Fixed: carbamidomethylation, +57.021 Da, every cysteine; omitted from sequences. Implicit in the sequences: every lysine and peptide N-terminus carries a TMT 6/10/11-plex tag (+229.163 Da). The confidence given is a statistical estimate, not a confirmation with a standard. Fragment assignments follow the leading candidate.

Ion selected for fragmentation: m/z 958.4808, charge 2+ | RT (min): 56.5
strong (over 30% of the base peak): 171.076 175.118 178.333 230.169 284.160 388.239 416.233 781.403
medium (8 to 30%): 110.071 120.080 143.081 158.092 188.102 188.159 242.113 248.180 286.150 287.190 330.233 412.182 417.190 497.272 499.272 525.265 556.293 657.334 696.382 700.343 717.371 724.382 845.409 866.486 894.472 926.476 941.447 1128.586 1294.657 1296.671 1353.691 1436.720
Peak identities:
mz,ion
158.092,y1-NH3
175.118,y1
230.169,tag ion
242.113,internal P(ox)GA
284.160,internal GIP(ox)
286.150,y3-NH3
287.190,b1
388.239,a2
412.182,internal P(ox)GAP(ox)G
416.233,b2
417.190,y4-NH3
499.272,b3-CH4SO
525.265,internal P(ox)GAP(ox)GL
556.293,b4-CH4SO
700.343,y7-NH3
717.371,y7
724.382,b6-CH4SO
781.403,b7-CH4SO
845.409,b7
926.476,precursor-CH4SO++
941.447,y10-NH3
1128.586,y12
1296.671,y14
1353.691,y15
1436.720,y16-CH4SO
Sequence: GEM(ox)GPAGIP(ox)GAP(ox)GLMGAR 0.35
Observed mass: 1914.947 Da

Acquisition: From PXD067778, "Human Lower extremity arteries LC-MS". Source species: Homo sapiens. Lower extremity artery tissue from amputations; proteins digested and TMT6-labelled, pooled, analysed by LC-MS/MS on a TripleTOF 5600 with a 95 min gradient, two repeat injections. Recorded for this sample: material: lower extremity artery. The peptides result from digestion with trypsin. The spectra come from TripleTOF 5600, and fragmentation was by HCD.